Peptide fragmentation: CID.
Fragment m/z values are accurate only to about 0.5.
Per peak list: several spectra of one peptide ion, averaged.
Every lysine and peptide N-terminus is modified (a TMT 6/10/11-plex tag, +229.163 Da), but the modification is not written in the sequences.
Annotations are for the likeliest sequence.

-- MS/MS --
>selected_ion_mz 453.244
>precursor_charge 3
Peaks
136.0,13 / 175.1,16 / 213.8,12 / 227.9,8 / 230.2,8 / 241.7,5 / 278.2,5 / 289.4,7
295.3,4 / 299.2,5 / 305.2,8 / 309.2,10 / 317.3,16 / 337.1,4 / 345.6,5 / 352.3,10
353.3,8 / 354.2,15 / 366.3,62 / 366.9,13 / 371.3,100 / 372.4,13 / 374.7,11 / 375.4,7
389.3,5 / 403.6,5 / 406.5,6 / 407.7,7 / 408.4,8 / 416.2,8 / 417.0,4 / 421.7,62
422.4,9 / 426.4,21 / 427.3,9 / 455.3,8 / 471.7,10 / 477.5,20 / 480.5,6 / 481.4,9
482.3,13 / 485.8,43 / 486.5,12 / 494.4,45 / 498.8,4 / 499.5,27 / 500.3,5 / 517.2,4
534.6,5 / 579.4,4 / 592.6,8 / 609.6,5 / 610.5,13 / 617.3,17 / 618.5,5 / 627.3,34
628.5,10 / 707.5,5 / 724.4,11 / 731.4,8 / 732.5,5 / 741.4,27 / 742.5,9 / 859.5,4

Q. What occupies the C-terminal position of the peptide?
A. Arginine, R.

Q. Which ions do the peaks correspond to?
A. 136.0 = imm. Y | 175.1 = y1 | 227.9 = b2²⁺ | 309.2 = b3²⁺ | 317.3 = b1 | 354.2 = y3-NH3 | 366.3 = b4²⁺ | 371.3 = y3 or y6²⁺ | 426.4 = a2 | 494.4 = b6²⁺ | 592.6 = b8²⁺ | 617.3 = b3 | 618.5 = b3 iso1 | 627.3 = y5 | 628.5 = y5 iso1 | 731.4 = b4 | 741.4 = y6 | 742.5 = y6 iso1 | 859.5 = b5

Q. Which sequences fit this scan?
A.
1. SHYNQQPVR (confidence 99%)

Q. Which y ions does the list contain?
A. y1, y5 and y6.

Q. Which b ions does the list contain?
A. b1, b2, b3, b4, b5, b6 and b8.